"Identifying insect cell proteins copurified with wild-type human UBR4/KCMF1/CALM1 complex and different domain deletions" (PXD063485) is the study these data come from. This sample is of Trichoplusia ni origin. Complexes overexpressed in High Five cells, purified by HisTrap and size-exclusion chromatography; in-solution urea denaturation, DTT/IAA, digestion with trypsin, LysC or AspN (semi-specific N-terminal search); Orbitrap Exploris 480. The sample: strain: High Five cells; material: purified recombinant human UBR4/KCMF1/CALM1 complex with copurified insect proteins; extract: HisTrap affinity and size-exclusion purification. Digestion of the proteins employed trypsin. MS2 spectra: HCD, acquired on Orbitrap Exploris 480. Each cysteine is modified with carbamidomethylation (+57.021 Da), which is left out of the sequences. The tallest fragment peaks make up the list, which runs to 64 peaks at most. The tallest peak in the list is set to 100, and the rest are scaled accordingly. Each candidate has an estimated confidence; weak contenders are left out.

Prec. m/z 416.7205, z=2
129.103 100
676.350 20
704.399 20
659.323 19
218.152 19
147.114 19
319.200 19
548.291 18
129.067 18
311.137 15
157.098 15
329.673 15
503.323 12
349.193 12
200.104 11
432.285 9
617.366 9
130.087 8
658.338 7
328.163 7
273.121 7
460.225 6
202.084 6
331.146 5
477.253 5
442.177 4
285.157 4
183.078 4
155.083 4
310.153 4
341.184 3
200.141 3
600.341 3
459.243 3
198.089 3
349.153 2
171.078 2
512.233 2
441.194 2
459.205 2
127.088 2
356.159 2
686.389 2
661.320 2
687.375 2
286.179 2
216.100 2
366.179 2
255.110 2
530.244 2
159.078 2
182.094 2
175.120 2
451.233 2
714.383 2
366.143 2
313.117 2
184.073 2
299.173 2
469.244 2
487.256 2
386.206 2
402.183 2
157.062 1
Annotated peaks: 147.114 (y(1)), 218.152 (y(2)), 349.193 (y(3)), 477.253 (y(4)), 548.291 (y(5)), 676.350 (y(6)), 157.098 (b(2)), 285.157 (b(3)), 130.087 (y(1)-17), 200.141 (y(2)-18), 459.243 (y(4)-18), 460.225 (y(4)-17), 659.323 (y(6)-17), 129.103 (a(2)), 200.104 (int(QA)), 299.173 (int(VQA)), 328.163 (int(QAQ)), 331.146 (int(AQM)), 402.183 (int(AQMA)), 459.205 (int(QAQM))
Interpretation: GVQAQMAK
Chance of being right: 99%
Lower-ranked matches: nothing close
Precursor mass error: -1.0 ppm; Explained intensity: 57%; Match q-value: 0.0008; Protein match: Protein alan shepard (LOC113498558, A0A7E5W1L4); Protein positions: 231-238; Organism: Trichoplusia ni; Observed mass: 831.426 Da